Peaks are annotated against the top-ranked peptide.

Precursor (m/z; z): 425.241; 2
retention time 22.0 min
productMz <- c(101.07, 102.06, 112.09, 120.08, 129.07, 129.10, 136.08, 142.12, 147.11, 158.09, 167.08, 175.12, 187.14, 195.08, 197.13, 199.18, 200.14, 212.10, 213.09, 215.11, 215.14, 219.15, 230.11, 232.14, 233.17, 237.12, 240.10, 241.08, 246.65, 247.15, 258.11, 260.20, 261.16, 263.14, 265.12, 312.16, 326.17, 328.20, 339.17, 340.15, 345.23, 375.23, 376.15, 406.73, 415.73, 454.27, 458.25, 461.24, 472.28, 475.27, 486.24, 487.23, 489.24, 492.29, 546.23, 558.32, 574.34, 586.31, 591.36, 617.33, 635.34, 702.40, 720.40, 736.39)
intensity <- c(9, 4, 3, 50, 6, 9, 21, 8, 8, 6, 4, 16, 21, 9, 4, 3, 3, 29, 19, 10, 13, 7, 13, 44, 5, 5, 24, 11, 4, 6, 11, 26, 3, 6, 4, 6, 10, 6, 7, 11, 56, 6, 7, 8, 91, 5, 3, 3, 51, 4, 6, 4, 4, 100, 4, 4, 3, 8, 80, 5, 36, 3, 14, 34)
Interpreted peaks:
- 147.11: y(1) +K
- 260.20: y(2) +L
- 375.23: y(3) +D
- 472.28: y(4) +P
- 635.34: y(5) +Y
- 736.39: y(6) +T
- 215.14: b(2) +IT
- 129.10: y(1)-H2O
- 454.27: y(4)-H2O
- 617.33: y(5)-H2O
- 197.13: b(2)-H2O
- 187.14: a(2)
- 326.17: int(PDL)
- 376.15: int(YPD)
- 489.24: int(YPDL)
- 136.08: imm. Y
Candidate: ITYPDLK
Match probability: 99%
PTMs: none | Molecular formula: C40H64N8O12 | Monoisotopic mass: 848.4644 Da | Explained intensity: 26% | Backbone bonds with an ion: 6 of 6 | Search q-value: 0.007 | From protein: Glyoxylase, beta-lactamase superfamily II (SAMN02745219_03428, A0A1M6MG75) | Observed mass: 848.467 Da | Residues the ladder does not order: none

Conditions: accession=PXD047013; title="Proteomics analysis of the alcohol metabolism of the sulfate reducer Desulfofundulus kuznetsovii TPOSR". Sample species: Desulfofundulus sp. TPOSR. For digestion, trypsin was used. Mass spectrometer: Orbitrap Exploris 480. Fragmentation method: HCD.